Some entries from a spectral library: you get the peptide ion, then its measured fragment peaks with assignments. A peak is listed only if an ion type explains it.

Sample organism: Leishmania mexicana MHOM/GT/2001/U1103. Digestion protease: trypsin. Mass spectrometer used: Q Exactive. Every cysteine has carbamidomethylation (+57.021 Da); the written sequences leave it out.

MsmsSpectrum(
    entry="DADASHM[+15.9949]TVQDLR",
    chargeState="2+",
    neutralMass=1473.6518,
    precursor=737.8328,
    data=[
    (110.072,30,"imm H"),
    (158.093,3,"y1-NH3"),
    (159.076,10,"a2"),
    (175.119,43,"y1"),
    (187.072,16,"b2"),
    (201.123,1,"internal TV"),
    (225.097,1,"internal SH"),
    (274.105,3,"a3"),
    (288.203,100,"y2"),
    (302.099,26,"b3"),
    (373.137,3,"b4"),
    (476.255,8,"y8-CH4SO++"),
    (508.255,5,"y8++"),
    (531.285,5,"y4"),
    (569.234,3,"a6"),
    (579.220,3,"b6-H2O"),
    (597.229,8,"b6"),
    (630.356,9,"y5"),
    (705.834,18,"p-CH4SO++"),
    (731.407,20,"y6"),
    (814.444,34,"y7-CH4SO"),
    (878.438,5,"y7"),
    (951.506,12,"y8-CH4SO"),
    (1038.532,10,"y9-CH4SO")
]
)
Confidence: very strong, 99%

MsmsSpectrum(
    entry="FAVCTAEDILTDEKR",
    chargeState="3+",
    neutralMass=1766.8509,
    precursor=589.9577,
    data=[
    (133.043,12,"imm C(cam)"),
    (145.097,2,"internal TA-CO"),
    (173.092,12,"internal TA"),
    (175.119,39,"y1"),
    (191.118,72,"a2"),
    (201.087,2,"internal AE"),
    (219.113,78,"b2"),
    (234.091,14,"internal CT-CO"),
    (244.075,4,"internal CT-H2O"),
    (245.077,5,"internal ED"),
    (260.105,13,"internal VC"),
    (262.086,17,"internal CT"),
    (303.214,33,"y2"),
    (315.112,15,"internal CTA-H2O"),
    (318.182,7,"b3"),
    (333.122,11,"internal CTA"),
    (417.161,10,"internal TAED"),
    (432.256,33,"y3"),
    (462.166,2,"internal CTAE"),
    (547.284,26,"y4"),
    (645.833,8,"y11++"),
    (648.332,100,"y5"),
    (725.851,8,"y12++"),
    (726.349,8,"y12++ isotope"),
    (761.418,100,"y6"),
    (874.504,38,"y7"),
    (989.525,47,"y8"),
    (1100.552,2,"y9-H2O"),
    (1118.567,36,"y9"),
    (1189.603,43,"y10"),
    (1290.657,30,"y11")
]
)
Confidence: very strong, 99%